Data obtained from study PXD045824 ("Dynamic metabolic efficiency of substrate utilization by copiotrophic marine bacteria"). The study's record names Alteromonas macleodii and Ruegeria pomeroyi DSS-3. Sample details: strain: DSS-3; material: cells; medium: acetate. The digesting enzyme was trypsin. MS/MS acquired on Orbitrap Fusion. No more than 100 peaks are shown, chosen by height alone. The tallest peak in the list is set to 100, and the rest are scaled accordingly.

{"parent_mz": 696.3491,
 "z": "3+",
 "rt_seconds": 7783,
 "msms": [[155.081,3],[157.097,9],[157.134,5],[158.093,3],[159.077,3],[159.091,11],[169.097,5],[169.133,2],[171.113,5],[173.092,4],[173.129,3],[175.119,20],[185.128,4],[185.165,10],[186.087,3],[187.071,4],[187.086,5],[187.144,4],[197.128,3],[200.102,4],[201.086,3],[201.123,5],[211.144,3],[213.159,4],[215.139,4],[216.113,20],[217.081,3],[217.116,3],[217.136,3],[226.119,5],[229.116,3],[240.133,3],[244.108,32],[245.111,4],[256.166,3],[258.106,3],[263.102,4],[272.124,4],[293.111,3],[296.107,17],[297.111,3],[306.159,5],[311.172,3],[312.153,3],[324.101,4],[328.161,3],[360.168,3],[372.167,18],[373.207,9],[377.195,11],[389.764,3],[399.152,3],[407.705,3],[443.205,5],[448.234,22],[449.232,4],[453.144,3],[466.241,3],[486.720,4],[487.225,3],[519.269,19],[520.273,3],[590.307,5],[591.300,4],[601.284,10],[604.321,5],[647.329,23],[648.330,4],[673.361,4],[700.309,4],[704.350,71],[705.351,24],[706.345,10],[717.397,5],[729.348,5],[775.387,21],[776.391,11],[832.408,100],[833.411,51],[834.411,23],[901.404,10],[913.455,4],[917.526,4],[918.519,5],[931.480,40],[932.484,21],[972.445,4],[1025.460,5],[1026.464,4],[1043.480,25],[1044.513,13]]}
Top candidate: GWQADTLEAAIVGAGGAAAAMR [high, 99%]
Intensity explained: 79%
Backbone bonds with an ion: 17 of 21
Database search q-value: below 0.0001
Organism: Ruegeria pomeroyi
Precursor neutral mass: 2086.025 Da
Order taken from the database: G1-W2, D5-E8
Peak labels: 157.097 = VG internal | 157.134 = AI-CO internal | 158.093 = y1-NH3 | 159.077 = AD-CO internal | 159.091 = imm W | 173.092 = EA-CO internal | 175.119 = y1 | 185.128 = AI internal | 185.165 = IV-CO internal | 186.087 = GAG internal | 187.071 = AD internal | 187.144 = TL-CO internal | 197.128 = TL-H2O internal | 200.102 = QA internal | 201.086 = EA internal | 213.159 = IV internal | 215.139 = TL internal | 216.113 = a2 | 217.081 = DT internal | 217.116 = a2 isotope | 244.108 = b2 | 245.111 = b2 isotope | 256.166 = AAI internal | 272.124 = EAA internal | 306.159 = y2 | 360.168 = y3-NH3 | 372.167 = b3 | 377.195 = y3 | 443.205 = b4 | 448.234 = y4 | 449.232 = y4 isotope | 466.241 = y11^2+ | 519.269 = y5 | 520.273 = y5 isotope | 590.307 = y6 | 647.329 = y7 | 648.330 = y7 isotope | 704.350 = y8 | 705.351 = y8 isotope | 775.387 = y9 | 776.391 = y9 isotope | 832.408 = y10 | 833.411 = y10 isotope | 834.411 = y10 2nd isotope | 901.404 = b8 | 913.455 = y20-H2O^2+ | 931.480 = y11 | 932.484 = y11 isotope | 972.445 = b9 | 1025.460 = b10-H2O | 1026.464 = b10-H2O isotope | 1043.480 = b10